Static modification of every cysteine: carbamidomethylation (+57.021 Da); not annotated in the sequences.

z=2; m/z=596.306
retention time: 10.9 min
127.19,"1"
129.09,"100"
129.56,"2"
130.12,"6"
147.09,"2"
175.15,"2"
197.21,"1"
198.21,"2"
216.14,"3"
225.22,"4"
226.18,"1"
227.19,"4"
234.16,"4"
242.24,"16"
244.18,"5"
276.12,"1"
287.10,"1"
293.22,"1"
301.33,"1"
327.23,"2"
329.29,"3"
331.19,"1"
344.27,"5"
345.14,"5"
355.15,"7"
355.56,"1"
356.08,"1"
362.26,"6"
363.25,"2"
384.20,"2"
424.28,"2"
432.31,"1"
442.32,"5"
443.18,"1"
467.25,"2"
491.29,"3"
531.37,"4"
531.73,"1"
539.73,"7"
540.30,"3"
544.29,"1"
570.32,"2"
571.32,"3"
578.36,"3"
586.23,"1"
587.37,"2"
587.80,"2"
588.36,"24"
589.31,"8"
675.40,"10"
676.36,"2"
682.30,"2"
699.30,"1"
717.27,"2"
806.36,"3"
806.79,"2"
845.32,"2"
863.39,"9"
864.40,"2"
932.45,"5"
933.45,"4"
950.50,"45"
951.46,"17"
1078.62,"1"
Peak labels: 147.09: y1; 234.16: y2; 362.26: y3; 491.29: y4; 588.36: y5; 675.40: y6; 806.36: y7; 863.39: y8; 950.50: y9; 539.73: y10(2+); 242.24: b2; 329.29: b3; 129.09: y1-H2O; 216.14: y2-H2O; 344.27: y3-H2O; 345.14: y3-NH3; 570.32: y5-H2O; 571.32: y5-NH3; 932.45: y9-H2O; 225.22: b2-NH3; 363.25: y3 13C; 589.31: y5 13C; 676.36: y6 13C; 864.40: y8 13C; 951.46: y9 13C
Sequences that fit:
1. LKSGMSPEQSK - 0.99
Chemical formula: C49H86N14O18S; Calculated monoisotopic mass: 1190.5965 Da; Share of listed intensity explained: 77%; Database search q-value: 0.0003; Protein: Serine/arginine repetitive matrix protein 2 (Srrm2, Q8BTI8); Location: 1092-1102; Protein's organism: Mus musculus; Precursor neutral mass: 1190.597 Da

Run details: The sample under study is from Mus musculus. Sample details: strain: embryonic stem cells; material: nuclear extract; genotype: FLAG-BMAL1 expressing; treatment: anti-FLAG immunoprecipitation; extract: anti-FLAG pull-down, on-bead tryptic digest. enzyme=trypsin. The measurements used LTQ Orbitrap as the mass spectrometer and HCD for fragmentation. Low-resolution MS/MS; allow 0.5 m/z on fragment masses.